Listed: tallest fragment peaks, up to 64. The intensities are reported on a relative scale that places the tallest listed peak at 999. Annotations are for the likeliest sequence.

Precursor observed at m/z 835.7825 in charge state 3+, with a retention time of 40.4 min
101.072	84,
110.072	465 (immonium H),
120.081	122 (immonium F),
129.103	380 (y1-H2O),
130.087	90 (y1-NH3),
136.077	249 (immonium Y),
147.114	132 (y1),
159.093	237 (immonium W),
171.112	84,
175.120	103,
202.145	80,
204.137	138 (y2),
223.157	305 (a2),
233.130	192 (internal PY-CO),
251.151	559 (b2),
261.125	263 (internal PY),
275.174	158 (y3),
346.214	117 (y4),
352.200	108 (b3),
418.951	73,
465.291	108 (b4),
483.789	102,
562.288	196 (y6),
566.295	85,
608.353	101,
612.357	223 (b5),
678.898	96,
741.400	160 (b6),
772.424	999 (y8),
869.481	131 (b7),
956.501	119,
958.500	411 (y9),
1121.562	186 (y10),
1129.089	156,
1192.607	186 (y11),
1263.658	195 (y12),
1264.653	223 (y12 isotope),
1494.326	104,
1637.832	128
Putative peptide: HLTLFEKPYIAAYWPLTDAAGK
Reliability: high, 99%
Modifications: none | Elemental formula: C121H177N27O31 | Calculated mass: 2504.3104 Da | Explained intensity: 83% | Bonds covered: 16 of 21 | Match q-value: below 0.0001 | From protein: Methyl-accepting chemotaxis protein (C3Y92_00165, A0A4P6HIY5) | Precursor neutral mass: 2504.326 Da

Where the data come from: Mid-exponential cells pelleted, sonicated, reduced (DTT), urea-denatured, acrylamide-alkylated, protein aggregation capture on magnetic beads, on-bead trypsin digestion, C8 cleanup; label-free nLC-MS/MS on Orbitrap Exploris 480. Experimental condition: material: cells; genotype: wild type; treatment: electron donor: methanol; dose: 20 mM; medium: sulfate basal medium with cobalt and vitamin B12; time: mid-exponential phase. Enzyme used for proteolysis: trypsin. Tandem mass spectra were obtained on Orbitrap Exploris 480 by means of HCD fragmentation.